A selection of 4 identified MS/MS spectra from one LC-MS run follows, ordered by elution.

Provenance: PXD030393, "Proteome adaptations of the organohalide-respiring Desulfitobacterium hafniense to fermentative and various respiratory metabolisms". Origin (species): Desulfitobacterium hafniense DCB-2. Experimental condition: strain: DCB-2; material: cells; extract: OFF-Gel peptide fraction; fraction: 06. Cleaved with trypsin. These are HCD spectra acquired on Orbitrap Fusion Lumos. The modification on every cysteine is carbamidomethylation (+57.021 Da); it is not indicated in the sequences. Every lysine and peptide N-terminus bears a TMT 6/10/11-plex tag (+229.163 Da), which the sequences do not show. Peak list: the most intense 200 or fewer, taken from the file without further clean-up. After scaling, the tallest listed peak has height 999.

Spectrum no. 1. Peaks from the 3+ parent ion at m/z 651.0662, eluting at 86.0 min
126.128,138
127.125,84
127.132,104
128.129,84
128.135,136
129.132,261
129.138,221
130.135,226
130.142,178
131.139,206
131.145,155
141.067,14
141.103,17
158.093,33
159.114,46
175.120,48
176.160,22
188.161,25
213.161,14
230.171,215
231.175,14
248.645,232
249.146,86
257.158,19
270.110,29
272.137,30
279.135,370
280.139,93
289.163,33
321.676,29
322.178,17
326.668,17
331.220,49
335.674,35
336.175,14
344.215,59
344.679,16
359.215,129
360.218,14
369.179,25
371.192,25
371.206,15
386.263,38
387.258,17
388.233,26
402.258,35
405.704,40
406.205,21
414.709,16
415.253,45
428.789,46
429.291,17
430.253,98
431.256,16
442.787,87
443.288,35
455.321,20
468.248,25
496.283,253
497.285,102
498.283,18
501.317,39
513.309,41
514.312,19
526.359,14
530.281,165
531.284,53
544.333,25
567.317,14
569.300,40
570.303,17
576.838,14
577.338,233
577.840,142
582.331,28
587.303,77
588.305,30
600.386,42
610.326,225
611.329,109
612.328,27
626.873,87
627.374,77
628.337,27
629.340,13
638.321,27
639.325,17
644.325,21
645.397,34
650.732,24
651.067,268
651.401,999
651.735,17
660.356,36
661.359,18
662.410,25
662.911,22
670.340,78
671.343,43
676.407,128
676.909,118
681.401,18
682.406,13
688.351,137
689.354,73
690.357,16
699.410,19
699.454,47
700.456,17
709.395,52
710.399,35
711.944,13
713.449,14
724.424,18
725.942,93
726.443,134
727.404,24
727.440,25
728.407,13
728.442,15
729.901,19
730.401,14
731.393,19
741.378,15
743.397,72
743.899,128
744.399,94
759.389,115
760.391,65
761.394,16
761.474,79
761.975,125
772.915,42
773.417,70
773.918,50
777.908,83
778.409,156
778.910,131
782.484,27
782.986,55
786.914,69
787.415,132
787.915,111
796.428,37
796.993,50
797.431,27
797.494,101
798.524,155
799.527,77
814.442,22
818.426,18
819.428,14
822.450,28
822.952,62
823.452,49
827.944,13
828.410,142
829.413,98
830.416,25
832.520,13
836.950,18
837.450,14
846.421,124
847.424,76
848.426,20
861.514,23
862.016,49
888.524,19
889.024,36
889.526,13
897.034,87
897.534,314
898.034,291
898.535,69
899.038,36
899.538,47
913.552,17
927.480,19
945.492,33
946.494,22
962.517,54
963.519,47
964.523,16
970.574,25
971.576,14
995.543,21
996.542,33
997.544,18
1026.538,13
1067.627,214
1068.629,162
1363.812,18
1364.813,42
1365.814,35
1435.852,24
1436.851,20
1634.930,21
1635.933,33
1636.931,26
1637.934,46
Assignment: EAPKPGDVVVLVGGR 0.99
Elemental formula: C82[13C]8H153N21[15N]2O24; Calculated monoisotopic mass: 1950.1668 Da; Error: +5.1 ppm; Species: Desulfitobacterium hafniense; Neutral mass: 1950.177 Da; Order taken from the database: P3-K4
Fragment matches:
- reporter ion, 126.128
- reporter ion, 127.125
- reporter ion, 127.132
- reporter ion, 128.129
- reporter ion, 128.135
- reporter ion, 129.132
- reporter ion, 129.138
- reporter ion, 130.135
- reporter ion, 130.142
- reporter ion, 131.139
- reporter ion, 131.145
- y1-NH3, 158.093
- y1, 175.120
- tag ion, 230.171
- tag ion 13C, 231.175
- internal PGD, 270.110
- y3-NH3, 272.137
- y3, 289.163
- a1, 331.220
- b1, 359.215
- b1 13C, 360.218
- internal PGDV, 369.179
- internal GDVV, 371.192
- y4-NH3, 371.206
- y4, 388.233
- a2, 402.258
- b2, 430.253
- b2 13C, 431.256
- b4++, 442.787
- b4++ 13C, 443.288
- internal PGDVV, 468.248
- y5, 501.317
- internal APK, 526.359
- internal PGDVVV, 567.317
- b7++, 577.338
- b7++ 13C, 577.840
- y6, 600.386
- b8++, 626.873
- internal KPGD, 627.374
- p-NH3+++, 645.397
- p+++, 651.067
- b9++, 676.407
- b9++ 13C, 676.909
- y7, 699.454
- y7 13C, 700.456
- internal PKPGD, 724.424
- b10++, 725.942
- b10++ 13C, 726.443
- y13++, 761.474
- y13++ 13C, 761.975
- b11++, 782.484
- y14++, 796.993
- y8, 798.524
- y8 13C, 799.527
- y9, 913.552
- y10, 970.574
- y10 13C, 971.576
- y11, 1067.627
- y11 13C, 1068.629

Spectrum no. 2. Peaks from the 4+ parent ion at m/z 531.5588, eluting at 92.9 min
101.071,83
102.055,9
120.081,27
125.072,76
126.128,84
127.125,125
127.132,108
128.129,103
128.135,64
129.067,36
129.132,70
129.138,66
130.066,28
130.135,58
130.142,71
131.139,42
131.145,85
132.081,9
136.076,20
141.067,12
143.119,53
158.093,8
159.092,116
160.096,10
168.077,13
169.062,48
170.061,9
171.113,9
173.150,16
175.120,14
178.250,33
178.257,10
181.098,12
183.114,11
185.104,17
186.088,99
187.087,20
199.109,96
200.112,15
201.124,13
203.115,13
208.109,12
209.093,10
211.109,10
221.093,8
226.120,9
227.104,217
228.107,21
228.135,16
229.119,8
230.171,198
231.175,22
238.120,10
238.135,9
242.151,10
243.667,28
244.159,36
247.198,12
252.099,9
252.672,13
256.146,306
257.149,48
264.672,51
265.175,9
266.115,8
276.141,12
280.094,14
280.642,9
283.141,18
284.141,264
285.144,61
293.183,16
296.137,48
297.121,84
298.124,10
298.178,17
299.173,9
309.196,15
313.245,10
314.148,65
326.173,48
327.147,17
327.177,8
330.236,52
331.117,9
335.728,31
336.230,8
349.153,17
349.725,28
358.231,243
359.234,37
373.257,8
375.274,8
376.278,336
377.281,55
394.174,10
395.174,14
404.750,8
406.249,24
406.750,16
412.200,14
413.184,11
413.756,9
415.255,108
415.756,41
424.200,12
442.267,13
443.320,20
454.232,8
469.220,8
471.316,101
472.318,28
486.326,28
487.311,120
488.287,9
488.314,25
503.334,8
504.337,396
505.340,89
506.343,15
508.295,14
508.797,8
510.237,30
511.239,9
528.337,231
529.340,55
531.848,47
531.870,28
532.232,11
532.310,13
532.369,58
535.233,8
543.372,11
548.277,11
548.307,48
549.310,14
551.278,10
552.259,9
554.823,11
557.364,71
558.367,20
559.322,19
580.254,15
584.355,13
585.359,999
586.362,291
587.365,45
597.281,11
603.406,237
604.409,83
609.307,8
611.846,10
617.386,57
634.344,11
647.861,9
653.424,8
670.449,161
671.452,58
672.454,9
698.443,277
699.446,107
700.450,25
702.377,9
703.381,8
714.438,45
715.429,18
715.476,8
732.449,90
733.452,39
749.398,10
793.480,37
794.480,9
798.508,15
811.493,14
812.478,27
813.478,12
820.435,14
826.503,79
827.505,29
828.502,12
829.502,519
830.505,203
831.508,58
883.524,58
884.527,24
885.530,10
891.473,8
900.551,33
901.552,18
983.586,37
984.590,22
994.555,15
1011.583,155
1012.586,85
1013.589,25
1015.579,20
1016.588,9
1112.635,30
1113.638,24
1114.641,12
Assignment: QLGGIQGQPWPEVQK 0.99
Elemental formula: C91[13C]8H157N23[15N]2O26; Calculated monoisotopic mass: 2122.1941 Da; Error: +5.7 ppm; Species: Desulfitobacterium hafniense; Neutral mass: 2122.206 Da; Order taken from the database: none
Fragment matches:
- imm. Q, 101.071
- imm. E, 102.055
- reporter ion, 126.128
- reporter ion, 127.125
- reporter ion, 127.132
- reporter ion, 128.129
- reporter ion, 128.135
- reporter ion, 129.132
- reporter ion, 129.138
- reporter ion, 130.135
- reporter ion, 130.142
- reporter ion, 131.139
- reporter ion, 131.145
- internal LG-CO, 143.119
- internal QG-CO, 158.093
- imm. W, 159.092
- imm. W 13C, 160.096
- internal LG, 171.113
- internal QG, 186.088
- internal PE-CO, 199.109
- internal PE-CO 13C, 200.112
- internal EV-CO, 201.124
- internal PE-H2O, 209.093
- internal EV-H2O, 211.109
- internal QP, 226.120
- internal PE, 227.104
- internal PE 13C, 228.107
- internal VQ, 228.135
- internal EV, 229.119
- tag ion, 230.171
- tag ion 13C, 231.175
- internal IQ, 242.151
- y2-NH3++, 244.159
- y2++, 252.672
- internal PW-CO, 256.146
- internal PW-CO 13C, 257.149
- internal GQP, 283.141
- internal PW, 284.141
- internal PW 13C, 285.144
- internal GIQ, 299.173
- internal QGQ, 314.148
- internal PEV, 326.173
- internal PEV 13C, 327.177
- a1, 330.236
- b1, 358.231
- b1 13C, 359.234
- y1, 376.278
- y1 13C, 377.281
- internal WPE-H2O, 395.174
- y5-H2O++, 406.249
- y5-H2O++ 13C, 406.750
- internal QPW, 412.200
- internal WPE, 413.184
- y5++, 415.255
- y5++ 13C, 415.756
- a2, 443.320
- internal PEVQ, 454.232
- internal GQPW, 469.220
- b2, 471.316
- b2 13C, 472.318
- y2-H2O, 486.326
- y2-NH3, 487.311
- y2-NH3 13C, 488.314
- y2, 504.337
- y2 13C, 505.340
- y2 13C2, 506.343
- y6++, 508.295
- y6++ 13C, 508.797
- internal PWPE, 510.237
- internal PWPE 13C, 511.239
- b3, 528.337
- b3 13C, 529.340
- y7-NH3++, 548.307
- a4, 557.364
- a4 13C, 558.367
- b4, 585.359
- b4 13C, 586.362
- b4 13C2, 587.365
- y3, 603.406
- y3 13C, 604.409
- internal PWPEV, 609.307
- y8-H2O++, 611.846
- a5, 670.449
- a5 13C, 671.452
- a5 13C2, 672.454
- b5, 698.443
- b5 13C, 699.446
- b5 13C2, 700.450
- y4-H2O, 714.438
- y4-NH3, 715.429
- y4, 732.449
- y4 13C, 733.452
- a6, 798.508
- y5-H2O, 811.493
- y5-NH3, 812.478
- y5-NH3 13C, 813.478
- b6, 826.503
- b6 13C, 827.505
- b6 13C2, 828.502
- y5, 829.502
- y5 13C, 830.505
- y5 13C2, 831.508
- b7, 883.524
- b7 13C, 884.527
- b7 13C2, 885.530
- a8, 983.586
- a8 13C, 984.590
- b8-NH3, 994.555
- b8, 1011.583
- b8 13C, 1012.586
- b8 13C2, 1013.589
- y6, 1015.579
- y6 13C, 1016.588
- y7, 1112.635
- y7 13C, 1113.638
- y7 13C2, 1114.641

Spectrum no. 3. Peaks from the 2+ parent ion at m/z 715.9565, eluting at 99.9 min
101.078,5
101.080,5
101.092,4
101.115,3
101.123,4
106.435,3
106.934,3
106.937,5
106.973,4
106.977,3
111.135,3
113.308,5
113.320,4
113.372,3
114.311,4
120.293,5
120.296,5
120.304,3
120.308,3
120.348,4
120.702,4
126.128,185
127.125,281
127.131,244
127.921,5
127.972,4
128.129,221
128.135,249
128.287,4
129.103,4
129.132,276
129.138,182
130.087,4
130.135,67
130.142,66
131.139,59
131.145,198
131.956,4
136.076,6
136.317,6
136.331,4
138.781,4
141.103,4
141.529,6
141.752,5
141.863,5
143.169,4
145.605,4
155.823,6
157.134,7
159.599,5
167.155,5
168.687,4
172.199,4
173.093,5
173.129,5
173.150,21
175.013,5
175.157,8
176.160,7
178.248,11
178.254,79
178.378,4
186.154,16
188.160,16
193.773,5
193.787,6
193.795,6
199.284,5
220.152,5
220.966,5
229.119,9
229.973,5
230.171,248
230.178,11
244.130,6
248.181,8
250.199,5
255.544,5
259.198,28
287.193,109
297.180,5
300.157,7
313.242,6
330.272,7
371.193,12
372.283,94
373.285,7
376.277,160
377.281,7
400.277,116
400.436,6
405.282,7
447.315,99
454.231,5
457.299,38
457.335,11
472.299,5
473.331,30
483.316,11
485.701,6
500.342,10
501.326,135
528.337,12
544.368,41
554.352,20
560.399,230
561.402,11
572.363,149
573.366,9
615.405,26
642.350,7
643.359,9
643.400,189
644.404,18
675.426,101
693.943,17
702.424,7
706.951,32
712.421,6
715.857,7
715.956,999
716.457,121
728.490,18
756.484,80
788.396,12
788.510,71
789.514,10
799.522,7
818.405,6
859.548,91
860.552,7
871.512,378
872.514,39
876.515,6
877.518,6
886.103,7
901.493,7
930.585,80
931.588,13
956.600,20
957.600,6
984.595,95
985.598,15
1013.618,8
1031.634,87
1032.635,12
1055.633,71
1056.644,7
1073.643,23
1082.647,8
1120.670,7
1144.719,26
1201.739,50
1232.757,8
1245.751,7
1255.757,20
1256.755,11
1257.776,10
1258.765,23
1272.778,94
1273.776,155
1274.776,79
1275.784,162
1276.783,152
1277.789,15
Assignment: GLTAALDLAK 0.99
Elemental formula: C59[13C]8H117N13[15N]2O18; Calculated monoisotopic mass: 1429.8910 Da; Error: +5.2 ppm; Species: Desulfitobacterium hafniense; Neutral mass: 1429.898 Da; Order taken from the database: none
Fragment matches:
- reporter ion, 126.128
- reporter ion, 127.125
- reporter ion, 127.131
- reporter ion, 128.129
- reporter ion, 128.135
- reporter ion, 129.132
- reporter ion, 129.138
- reporter ion, 130.135
- reporter ion, 130.142
- reporter ion, 131.139
- reporter ion, 131.145
- internal TA, 173.093
- internal LD, 229.119
- tag ion, 230.171
- internal TAA, 244.130
- a1, 259.198
- b1, 287.193
- internal ALD, 300.157
- internal AALD, 371.193
- a2, 372.283
- a2 13C, 373.285
- y1, 376.277
- y1 13C, 377.281
- b2, 400.277
- y2, 447.315
- a3, 473.331
- b3-H2O, 483.316
- b3, 501.326
- a4, 544.368
- b4-H2O, 554.352
- y3, 560.399
- y3 13C, 561.402
- b4, 572.363
- b4 13C, 573.366
- a5, 615.405
- b5, 643.400
- b5 13C, 644.404
- y4, 675.426
- p-H2O++, 706.951
- p++, 715.956
- p++ 13C, 716.457
- a6, 728.490
- b6, 756.484
- y5, 788.510
- y5 13C, 789.514
- y6, 859.548
- y6 13C, 860.552
- b7, 871.512
- b7 13C, 872.514
- y7, 930.585
- y7 13C, 931.588
- a8, 956.600
- a8 13C, 957.600
- b8, 984.595
- b8 13C, 985.598
- y8-H2O, 1013.618
- y8, 1031.634
- y8 13C, 1032.635
- b9, 1055.633
- b9 13C, 1056.644
- y9, 1144.719

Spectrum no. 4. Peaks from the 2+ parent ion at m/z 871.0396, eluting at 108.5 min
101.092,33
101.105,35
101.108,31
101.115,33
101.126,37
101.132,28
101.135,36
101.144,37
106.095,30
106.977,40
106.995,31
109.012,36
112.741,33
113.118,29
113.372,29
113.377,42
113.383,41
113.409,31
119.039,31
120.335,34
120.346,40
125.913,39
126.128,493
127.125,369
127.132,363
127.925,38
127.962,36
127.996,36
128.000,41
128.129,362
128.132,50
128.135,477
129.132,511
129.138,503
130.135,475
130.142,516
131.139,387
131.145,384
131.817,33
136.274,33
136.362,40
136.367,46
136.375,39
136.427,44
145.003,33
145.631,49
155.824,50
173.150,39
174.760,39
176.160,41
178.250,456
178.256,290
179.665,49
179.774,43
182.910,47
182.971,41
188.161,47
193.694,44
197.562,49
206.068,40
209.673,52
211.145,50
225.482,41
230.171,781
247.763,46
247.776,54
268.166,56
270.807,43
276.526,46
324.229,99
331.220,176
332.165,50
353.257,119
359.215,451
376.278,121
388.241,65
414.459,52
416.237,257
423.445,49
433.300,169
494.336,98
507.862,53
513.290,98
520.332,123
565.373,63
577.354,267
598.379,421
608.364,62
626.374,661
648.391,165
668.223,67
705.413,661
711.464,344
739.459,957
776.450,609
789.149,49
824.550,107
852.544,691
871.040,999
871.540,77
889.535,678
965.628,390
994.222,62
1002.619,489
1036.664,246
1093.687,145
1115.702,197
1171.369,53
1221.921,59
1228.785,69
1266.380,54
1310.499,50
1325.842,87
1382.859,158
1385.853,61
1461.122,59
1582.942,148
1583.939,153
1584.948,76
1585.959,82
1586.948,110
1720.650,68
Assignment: EGPLLILAGAGSGK 0.99
Elemental formula: C73[13C]8H139N17[15N]2O22; Calculated monoisotopic mass: 1740.0551 Da; Error: +5.5 ppm; Species: Desulfitobacterium hafniense; Neutral mass: 1740.065 Da; Order taken from the database: none
Fragment matches:
- reporter ion, 126.128
- reporter ion, 127.125
- reporter ion, 127.132
- reporter ion, 128.129
- reporter ion, 128.132
- reporter ion, 128.135
- reporter ion, 129.132
- reporter ion, 129.138
- reporter ion, 130.135
- reporter ion, 130.142
- reporter ion, 131.139
- reporter ion, 131.145
- internal PL, 211.145
- tag ion, 230.171
- internal GPL, 268.166
- internal PLL, 324.229
- a1, 331.220
- b1, 359.215
- y1, 376.278
- a2, 388.241
- b2, 416.237
- y2, 433.300
- b3, 513.290
- y3, 520.332
- y4, 577.354
- a4, 598.379
- b4-H2O, 608.364
- b4, 626.374
- y5, 648.391
- y6, 705.413
- a5, 711.464
- b5, 739.459
- y7, 776.450
- a6, 824.550
- b6, 852.544
- p++, 871.040
- p++ 13C, 871.540
- y8, 889.535
- b7, 965.628
- y9, 1002.619
- b8, 1036.664
- b9, 1093.687
- y10, 1115.702
- y11, 1228.785
- y12, 1325.842
- y13, 1382.859